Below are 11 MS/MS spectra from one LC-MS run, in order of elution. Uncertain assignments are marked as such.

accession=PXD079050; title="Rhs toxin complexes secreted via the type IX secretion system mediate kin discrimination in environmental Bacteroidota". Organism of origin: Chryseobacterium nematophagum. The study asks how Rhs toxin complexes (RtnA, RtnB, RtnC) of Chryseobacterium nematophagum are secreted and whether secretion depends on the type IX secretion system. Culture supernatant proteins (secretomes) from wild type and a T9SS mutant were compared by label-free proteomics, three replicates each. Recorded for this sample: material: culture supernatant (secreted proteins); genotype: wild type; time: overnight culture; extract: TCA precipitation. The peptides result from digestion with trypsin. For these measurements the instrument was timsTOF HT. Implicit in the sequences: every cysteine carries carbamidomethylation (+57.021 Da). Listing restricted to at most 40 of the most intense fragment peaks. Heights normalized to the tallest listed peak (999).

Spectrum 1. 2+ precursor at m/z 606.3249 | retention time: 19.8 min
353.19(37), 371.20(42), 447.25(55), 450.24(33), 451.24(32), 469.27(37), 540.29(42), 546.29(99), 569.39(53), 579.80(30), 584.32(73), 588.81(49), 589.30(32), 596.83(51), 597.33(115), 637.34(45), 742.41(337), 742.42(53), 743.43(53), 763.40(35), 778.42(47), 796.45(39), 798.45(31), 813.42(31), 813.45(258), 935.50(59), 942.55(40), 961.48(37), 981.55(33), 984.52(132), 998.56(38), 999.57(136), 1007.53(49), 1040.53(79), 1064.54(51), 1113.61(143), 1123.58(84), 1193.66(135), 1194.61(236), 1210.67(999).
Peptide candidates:
  QVGQ[Deamidated]TIHVNSK (0.75)
  another sequence or form (0.25)
Fragment annotation:
y4 447.25
y5 584.32
y7 798.45
b9-17 961.48
y9 984.52

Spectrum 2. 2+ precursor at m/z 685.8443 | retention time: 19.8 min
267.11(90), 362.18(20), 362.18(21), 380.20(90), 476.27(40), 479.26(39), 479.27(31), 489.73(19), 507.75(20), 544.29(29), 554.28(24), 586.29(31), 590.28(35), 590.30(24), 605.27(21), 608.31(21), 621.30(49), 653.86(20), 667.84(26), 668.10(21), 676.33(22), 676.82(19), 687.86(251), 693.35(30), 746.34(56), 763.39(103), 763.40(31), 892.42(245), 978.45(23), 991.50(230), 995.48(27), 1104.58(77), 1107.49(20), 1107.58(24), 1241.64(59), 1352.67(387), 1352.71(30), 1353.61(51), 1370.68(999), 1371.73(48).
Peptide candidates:
  EHLVEATN[Deamidated]TEVK (0.90)
PTMs: deamidation on N8 | Calculated mass: 1369.6725 Da | Backbone bonds with an ion: 6 of 11 | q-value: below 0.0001 | Order not shown by the fragments: A6-N8, T9-K12
Fragment annotation:
b2 267.11
b3-18 362.18
b3 380.20
y4 476.27
b4 479.26
b9-18^2 489.73
b5-18 590.30
b5 608.31
y7 763.39
y8 892.42
b9-18 978.45
y9 991.50
y10 1104.58
b10-18 1107.49
y11 1241.64
precursor 1370.68

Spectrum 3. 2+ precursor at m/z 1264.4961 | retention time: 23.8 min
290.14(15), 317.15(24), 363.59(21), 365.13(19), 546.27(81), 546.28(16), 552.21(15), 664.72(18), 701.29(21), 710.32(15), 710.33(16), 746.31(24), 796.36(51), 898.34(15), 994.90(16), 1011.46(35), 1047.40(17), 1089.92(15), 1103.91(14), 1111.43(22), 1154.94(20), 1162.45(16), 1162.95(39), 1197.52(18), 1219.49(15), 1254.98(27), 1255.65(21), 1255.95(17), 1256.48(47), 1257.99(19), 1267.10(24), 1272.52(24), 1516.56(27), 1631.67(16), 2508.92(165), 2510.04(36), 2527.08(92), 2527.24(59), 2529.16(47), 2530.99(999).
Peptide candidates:
  GFTQSCSENDETCTNSYQQDR isolated at M+1 (0.85)
  another sequence or form (0.15)
PTMs: only the fixed ones | Calculated mass: 2525.9660 Da | Backbone bonds with an ion: 8 of 20 | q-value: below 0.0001 | Protein: T9SS C-terminal target domain-containing protein (D1632_01235, A0A3M7LGC4) | Residues: 542-562 | Order not shown by the fragments: G1-T3, S5-D10, T12-C13, T14-N15, S16-Y17, D20-R21
Fragment annotation:
y2 290.14
y4 546.27
y11^2 701.29
y6 796.36
y8 1011.46
y17^2 1047.40
y18^2 1111.43
precursor-18^2 1254.98
y10 1272.52
b13 1516.56

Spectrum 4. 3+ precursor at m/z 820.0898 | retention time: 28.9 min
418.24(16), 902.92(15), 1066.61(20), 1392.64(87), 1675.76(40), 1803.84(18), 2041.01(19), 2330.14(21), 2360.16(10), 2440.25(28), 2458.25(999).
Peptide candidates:
  VSQ[Deamidated]LLIKPADPNCTVCKDDRK (0.40)
  VSQLLIKPADPNCTVCKDDRK isolated at M+1 (0.15)
  another sequence or form (0.45)
Fragment annotation (best match):
y3 418.24
b10 1066.61
y11 1392.64
y14 1675.76
y15 1803.84
b18 2041.01
precursor 2458.25

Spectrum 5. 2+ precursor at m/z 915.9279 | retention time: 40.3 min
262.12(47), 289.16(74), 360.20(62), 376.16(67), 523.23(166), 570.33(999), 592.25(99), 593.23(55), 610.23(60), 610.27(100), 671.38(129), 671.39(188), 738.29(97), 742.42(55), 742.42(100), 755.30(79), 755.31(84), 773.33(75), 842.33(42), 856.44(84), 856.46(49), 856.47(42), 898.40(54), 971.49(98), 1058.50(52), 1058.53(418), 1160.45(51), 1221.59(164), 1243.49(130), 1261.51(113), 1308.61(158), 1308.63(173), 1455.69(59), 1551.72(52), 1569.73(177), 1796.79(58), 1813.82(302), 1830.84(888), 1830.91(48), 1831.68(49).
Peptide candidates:
  NFNFSYSN[Deamidated]NATPLANR (0.95)
PTMs: deamidation on N8 | Calculated mass: 1829.8333 Da | Backbone bonds with an ion: 12 of 15 | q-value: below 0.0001 | Order not shown by the fragments: N1-F2, P12-L13, N15-R16
Fragment annotation:
b2 262.12
y2 289.16
y3 360.20
b3 376.16
b4 523.23
y5 570.33
b5-18 592.25
b5-17 593.23
b5 610.27
y6 671.39
y7 742.42
b6-18 755.31
b6 773.33
b7-18 842.33
y8 856.46
y9 971.49
y10 1058.53
b10 1160.45
y11 1221.59
b11-18 1243.49
b11 1261.51
y12 1308.61
y13 1455.69
y14-18 1551.72
y14 1569.73
precursor 1830.84

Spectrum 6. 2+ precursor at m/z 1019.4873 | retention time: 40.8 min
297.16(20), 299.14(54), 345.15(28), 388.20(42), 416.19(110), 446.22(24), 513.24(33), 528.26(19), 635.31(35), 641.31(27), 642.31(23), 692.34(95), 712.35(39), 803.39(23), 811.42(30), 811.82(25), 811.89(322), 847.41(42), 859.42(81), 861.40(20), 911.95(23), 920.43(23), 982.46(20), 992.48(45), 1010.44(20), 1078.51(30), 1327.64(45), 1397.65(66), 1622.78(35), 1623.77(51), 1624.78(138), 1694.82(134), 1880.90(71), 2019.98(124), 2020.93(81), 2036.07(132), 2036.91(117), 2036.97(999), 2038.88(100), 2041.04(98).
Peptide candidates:
  SAWAPGAAFTSGQ[Deamidated]IGSGTGTGR (0.85)
  another sequence or form (0.15)
PTMs: deamidation on Q13 | Calculated mass: 2036.9552 Da | Backbone bonds with an ion: 9 of 21 | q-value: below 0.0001 | Protein: T9SS C-terminal target domain-containing protein (D1632_17425, A0A3M7L956) | Residues: 288-309 | Order not shown by the fragments: S1-W3, G6-A7, S11-I14, S16-R22
Fragment annotation:
internal-APGA 297.16
a4 388.20
b4 416.19
b5 513.24
y7 635.31
b7 641.31
y8 692.34
b8 712.35
y18-17^2 803.39
y18^2 811.89
y19^2 847.41
b9 859.42
y12 1078.51
y15 1397.65
y18 1622.78
y18 13C 1623.77

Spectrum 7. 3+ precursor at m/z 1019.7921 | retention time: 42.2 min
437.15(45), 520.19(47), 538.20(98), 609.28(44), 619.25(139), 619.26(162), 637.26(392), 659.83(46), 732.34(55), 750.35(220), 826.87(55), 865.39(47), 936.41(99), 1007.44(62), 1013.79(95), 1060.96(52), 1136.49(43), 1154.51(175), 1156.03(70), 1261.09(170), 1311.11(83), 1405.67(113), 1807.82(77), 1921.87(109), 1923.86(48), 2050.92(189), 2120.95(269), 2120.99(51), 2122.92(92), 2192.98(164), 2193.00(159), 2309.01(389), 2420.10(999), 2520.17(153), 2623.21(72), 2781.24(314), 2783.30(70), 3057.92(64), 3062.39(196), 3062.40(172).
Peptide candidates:
  FECTVIDAAQ[Deamidated]NGVMDSSSRPNADDSTLR (0.75)
  FECTVIDAAQN[Deamidated]GVMDSSSRPNADDSTLR (0.15)
Fragment annotation (best match):
b3 437.15
b4-18 520.19
b4 538.20
b5-18 619.26
b5 637.26
y12^2 659.83
b6-18 732.34
b6 750.35
b7 865.39
b8 936.41
b9 1007.44
precursor-18^3 1013.79
b10 1136.49
y22^2 1154.51
y25^2 1311.11
y13 1405.67
y17 1807.82
y18 1921.87
y19 2050.92
y21 2192.98
y24 2520.17
y26 2781.24

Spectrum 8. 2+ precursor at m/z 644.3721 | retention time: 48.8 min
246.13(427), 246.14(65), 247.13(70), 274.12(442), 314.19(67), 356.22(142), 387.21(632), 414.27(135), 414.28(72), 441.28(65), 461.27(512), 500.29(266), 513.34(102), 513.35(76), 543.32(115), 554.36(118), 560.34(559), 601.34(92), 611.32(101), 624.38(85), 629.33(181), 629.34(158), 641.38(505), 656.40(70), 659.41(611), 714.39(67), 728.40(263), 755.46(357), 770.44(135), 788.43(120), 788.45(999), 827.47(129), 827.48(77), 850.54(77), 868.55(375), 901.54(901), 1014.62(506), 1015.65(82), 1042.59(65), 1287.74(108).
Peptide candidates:
  CILLEVVSKVQ (0.99)
PTMs: only the fixed ones | Calculated mass: 1286.7268 Da | Backbone bonds with an ion: 7 of 10 | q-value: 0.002 | Protein: DUF4377 domain-containing protein (D1632_13640, A0A3M7LC77) | Residues: 60-70 | Order not shown by the fragments: C1-I2, S8-K9, V10-Q11
Fragment annotation:
a2 246.13
y2 246.14
b2 274.12
internal-LLE 356.22
b3 387.21
y4 461.27
b4 500.29
y5-17 543.32
y5 560.34
a5 601.34
b5-18 611.32
b5 629.34
y6 659.41
b6 728.40
y7-18 770.44
y7 788.45
b7 827.47
y8 901.54
y9 1014.62
b9 1042.59
precursor 1287.74

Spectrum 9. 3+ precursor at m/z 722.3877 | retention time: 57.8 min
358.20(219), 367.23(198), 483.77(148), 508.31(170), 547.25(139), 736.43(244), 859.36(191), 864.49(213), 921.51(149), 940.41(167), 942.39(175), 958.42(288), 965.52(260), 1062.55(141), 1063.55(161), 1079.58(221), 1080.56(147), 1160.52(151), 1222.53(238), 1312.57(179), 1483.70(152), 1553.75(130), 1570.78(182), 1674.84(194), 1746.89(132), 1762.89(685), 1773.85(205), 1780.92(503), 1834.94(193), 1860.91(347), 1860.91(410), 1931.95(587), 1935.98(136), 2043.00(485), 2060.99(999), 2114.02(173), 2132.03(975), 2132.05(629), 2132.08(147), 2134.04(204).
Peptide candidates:
  LVTAPLAN[Deamidated]GTFNTQDLTLFK (0.85)
  another sequence or form (0.15)
PTMs: deamidation on N8 | Calculated mass: 2164.1416 Da | Backbone bonds with an ion: 7 of 19 | Order not shown by the fragments: L1-A4, P5-L6, A7-F11, D15-L16, T17-K20
Fragment annotation:
b4-18 367.23
y4 508.31
y6 736.43
y7 864.49
b10-18 921.51
y8 965.52
y9-17 1062.55
y9-17 13C 1063.55
y9 1079.58
y14-17 1553.75
y14 1570.78
y16-18 1762.89
y16 1780.92
y17-17 1834.94
y18-17 1935.98

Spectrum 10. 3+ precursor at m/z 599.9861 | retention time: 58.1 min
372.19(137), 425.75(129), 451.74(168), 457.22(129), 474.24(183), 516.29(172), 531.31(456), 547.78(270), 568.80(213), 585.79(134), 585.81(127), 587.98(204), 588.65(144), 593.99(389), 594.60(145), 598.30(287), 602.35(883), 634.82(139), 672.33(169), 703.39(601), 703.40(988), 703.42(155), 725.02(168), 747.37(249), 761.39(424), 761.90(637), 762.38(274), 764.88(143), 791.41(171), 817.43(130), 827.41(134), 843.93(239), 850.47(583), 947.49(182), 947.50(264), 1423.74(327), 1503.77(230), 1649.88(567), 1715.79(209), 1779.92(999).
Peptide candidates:
  FKVKENSNFTAELAAK isolated at M+1 (0.60)
  FKVKEN[Deamidated]SNFTAELAAK (0.15)
  FKVKENSN[Deamidated]FTAELAAK (0.10)
Fragment annotation (best match):
y9-17^2 474.24
y5 531.31
b9^2 547.78
precursor-17^3 593.99
b10^2 598.30
y6 602.35
y7 703.40
y14^2 761.39
y14^2 13C 761.90
y8 850.47
b8 947.49
y14-18 1503.77
y15 1649.88

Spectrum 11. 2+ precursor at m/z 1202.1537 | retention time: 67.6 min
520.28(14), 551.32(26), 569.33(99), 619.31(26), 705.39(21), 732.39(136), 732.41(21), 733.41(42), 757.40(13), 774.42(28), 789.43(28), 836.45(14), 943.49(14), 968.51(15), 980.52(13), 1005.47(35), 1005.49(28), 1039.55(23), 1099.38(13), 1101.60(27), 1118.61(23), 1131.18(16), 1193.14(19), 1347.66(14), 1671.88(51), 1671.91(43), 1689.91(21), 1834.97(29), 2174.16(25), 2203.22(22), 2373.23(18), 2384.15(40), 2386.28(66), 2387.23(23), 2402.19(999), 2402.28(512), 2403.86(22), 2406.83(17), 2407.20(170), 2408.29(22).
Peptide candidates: not identified